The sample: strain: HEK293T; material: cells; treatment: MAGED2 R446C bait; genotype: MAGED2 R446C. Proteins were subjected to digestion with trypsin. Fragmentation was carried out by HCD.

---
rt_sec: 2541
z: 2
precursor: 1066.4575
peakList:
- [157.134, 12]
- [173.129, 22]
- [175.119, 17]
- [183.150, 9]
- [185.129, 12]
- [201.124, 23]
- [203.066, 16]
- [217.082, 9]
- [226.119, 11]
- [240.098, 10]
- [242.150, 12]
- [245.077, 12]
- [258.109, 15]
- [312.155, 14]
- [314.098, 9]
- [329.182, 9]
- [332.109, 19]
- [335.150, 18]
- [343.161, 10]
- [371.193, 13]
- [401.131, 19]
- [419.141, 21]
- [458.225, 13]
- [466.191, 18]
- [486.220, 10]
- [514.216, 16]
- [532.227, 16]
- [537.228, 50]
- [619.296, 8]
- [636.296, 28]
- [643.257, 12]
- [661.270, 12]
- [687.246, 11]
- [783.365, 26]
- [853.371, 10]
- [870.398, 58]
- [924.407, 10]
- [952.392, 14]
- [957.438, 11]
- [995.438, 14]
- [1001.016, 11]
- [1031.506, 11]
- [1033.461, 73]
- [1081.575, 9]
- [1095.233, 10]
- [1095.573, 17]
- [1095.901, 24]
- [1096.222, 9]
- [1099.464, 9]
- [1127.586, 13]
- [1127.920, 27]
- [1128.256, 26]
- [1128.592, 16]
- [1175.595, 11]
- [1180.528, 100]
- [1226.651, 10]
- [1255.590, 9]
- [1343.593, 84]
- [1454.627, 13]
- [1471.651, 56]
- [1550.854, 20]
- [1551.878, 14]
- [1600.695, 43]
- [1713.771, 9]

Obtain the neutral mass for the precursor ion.
Using (m/z − 1.00728) × 2, the mass is 2130.900 Da.

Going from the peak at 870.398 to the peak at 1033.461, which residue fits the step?
The gap is 163.063, which matches tyrosine (Y), residue mass 163.063.

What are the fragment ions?
mz,ion
173.129,SL-CO internal
175.119,y1
201.124,SL internal
203.066,b2
217.082,ES internal
240.098,EQ-H2O internal
245.077,DE internal
258.109,EQ internal
314.098,b3-H2O
332.109,b3
335.150,y2
371.193,LEQ internal
401.131,b4-H2O
419.141,b4
458.225,SLEQ internal
466.191,y3
514.216,b5-H2O
532.227,b5
537.228,y4
636.296,y5
643.257,b6-H2O
661.270,b6
783.365,y6
853.371,y7-NH3
870.398,y7
952.392,b8
1033.461,y8
1099.464,b9
1180.528,y9
1343.593,y10
1454.627,y11-NH3
1471.651,y11
1600.695,y12
1713.771,y13

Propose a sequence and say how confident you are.
1) SDESLEQYFYSFVAMC[Carbamidomethyl]R, high, 99%
Another precursor seems to contribute: AAAEIYEEFLAAFEGSDGNK (2+), giving b4 343.161, y9 924.407, y10 995.438, y12 1255.590